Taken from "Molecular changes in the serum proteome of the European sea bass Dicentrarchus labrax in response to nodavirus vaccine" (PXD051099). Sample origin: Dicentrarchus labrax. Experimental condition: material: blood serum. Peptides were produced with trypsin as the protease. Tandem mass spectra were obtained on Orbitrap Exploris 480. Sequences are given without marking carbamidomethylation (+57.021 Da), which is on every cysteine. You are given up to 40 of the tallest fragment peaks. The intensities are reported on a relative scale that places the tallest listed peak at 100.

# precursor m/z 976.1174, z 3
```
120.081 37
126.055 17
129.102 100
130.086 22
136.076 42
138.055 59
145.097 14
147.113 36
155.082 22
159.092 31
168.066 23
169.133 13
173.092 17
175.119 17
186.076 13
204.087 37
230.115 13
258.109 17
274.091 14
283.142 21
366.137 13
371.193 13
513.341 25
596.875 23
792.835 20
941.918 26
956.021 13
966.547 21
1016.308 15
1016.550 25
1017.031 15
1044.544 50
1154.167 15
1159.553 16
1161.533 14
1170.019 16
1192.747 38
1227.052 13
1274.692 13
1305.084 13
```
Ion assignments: 129.102 (y1-H2O); 136.076 (Imm-Y); 120.081 (Imm-F); 147.113 (y1); 159.092 (Imm-W); 155.082 (b2-H2O); 130.086 (y1-NH3); 283.142 (b3-H2O); 173.092 (b2); 1170.019 (y20²⁺); 1159.553 (y10); 1161.533 (y20-NH3²⁺); 145.097 (a2); 1305.084 (y23-NH3²⁺)
Best match: ATQSSLYEFGIAYNAIDGNQANNWIK plus a potassium ion in place of a proton (+37.956 Da), site not determined (40%)
Measured neutral mass: 2925.330 Da